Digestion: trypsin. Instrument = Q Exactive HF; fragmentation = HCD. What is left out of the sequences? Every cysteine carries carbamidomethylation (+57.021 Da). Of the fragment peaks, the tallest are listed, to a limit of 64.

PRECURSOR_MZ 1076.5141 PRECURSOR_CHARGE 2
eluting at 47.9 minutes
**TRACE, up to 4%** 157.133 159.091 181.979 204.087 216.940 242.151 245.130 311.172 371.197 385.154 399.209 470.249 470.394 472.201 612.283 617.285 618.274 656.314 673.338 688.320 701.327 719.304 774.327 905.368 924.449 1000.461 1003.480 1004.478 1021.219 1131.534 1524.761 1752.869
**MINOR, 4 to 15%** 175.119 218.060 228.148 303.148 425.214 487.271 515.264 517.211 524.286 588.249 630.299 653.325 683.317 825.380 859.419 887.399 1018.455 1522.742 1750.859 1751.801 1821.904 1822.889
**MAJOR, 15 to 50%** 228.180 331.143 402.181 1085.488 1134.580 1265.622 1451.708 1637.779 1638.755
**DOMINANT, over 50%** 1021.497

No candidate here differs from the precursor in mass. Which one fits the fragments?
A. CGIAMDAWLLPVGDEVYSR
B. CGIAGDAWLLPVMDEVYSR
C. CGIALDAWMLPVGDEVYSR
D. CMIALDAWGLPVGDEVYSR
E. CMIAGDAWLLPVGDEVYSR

The answer is C. Series b and y, matched ions: 16 for A, 9 for B, 23 for C, 10 for D and 11 for E.

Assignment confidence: very high, 99%
Peak identities: y1 = 175.119 | y3 = 425.214 | y4 = 524.286 | y5 = 653.325 | y7 = 825.380 | y8 = 924.449 | y9 = 1021.497 | y10 = 1134.580 | y11 = 1265.622 | y12 = 1451.708 | y13 = 1522.742 | y14 = 1637.779 | y15 = 1750.859 | y16 = 1821.904 | b2 = 218.060 | b3 = 331.143 | b4 = 402.181 | b5 = 515.264 | b6 = 630.299 | b7 = 701.327 | b8 = 887.399 | b9 = 1018.455 | b10 = 1131.534 | y9-18 = 1003.480 | y9-17 = 1004.478 | b6-18 = 612.283 | b7-18 = 683.317 | a3 = 303.148 | a5 = 487.271 | a7 = 673.338 | a8 = 859.419 | GIA internal = 242.151 | ML internal = 245.130 | immonium W = 159.091